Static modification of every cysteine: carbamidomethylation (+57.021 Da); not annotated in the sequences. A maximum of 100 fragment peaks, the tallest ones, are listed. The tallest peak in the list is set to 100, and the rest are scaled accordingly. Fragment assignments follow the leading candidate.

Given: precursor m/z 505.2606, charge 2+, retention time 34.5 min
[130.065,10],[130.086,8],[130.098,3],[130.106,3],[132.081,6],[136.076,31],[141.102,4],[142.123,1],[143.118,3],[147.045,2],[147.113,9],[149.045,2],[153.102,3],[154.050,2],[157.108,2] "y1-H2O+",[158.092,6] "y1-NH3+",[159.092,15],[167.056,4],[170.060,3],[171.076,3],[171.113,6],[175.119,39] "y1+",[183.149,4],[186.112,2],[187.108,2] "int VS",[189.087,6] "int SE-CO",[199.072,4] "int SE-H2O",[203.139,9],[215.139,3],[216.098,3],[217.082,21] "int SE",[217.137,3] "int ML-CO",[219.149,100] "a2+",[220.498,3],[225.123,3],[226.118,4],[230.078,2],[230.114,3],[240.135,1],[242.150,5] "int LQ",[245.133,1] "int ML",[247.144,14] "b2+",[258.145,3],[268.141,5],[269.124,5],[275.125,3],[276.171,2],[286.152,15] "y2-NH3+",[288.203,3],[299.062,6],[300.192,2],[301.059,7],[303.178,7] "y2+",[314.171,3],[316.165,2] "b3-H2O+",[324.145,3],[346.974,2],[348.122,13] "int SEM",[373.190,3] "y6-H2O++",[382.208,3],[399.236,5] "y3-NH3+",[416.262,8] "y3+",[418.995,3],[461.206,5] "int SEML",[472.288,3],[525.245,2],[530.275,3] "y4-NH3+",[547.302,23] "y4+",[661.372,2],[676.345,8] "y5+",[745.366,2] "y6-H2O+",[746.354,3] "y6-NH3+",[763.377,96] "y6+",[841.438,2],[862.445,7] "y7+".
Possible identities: {"FVSEMLQR": 0.99}
Matched intensity: 65%; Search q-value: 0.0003; Residues the ladder does not order: none

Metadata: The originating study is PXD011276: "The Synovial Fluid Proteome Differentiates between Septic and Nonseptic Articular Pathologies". Sample source (organism): Equus caballus. Conditions of this sample: material: synovial fluid; health: healthy; collection: post mortem, abattoir; extract: ProteoMiner low-abundance protein enrichment, on-bead tryptic digest. Peptides were produced with trypsin as the protease. Instrument of acquisition: Q Exactive.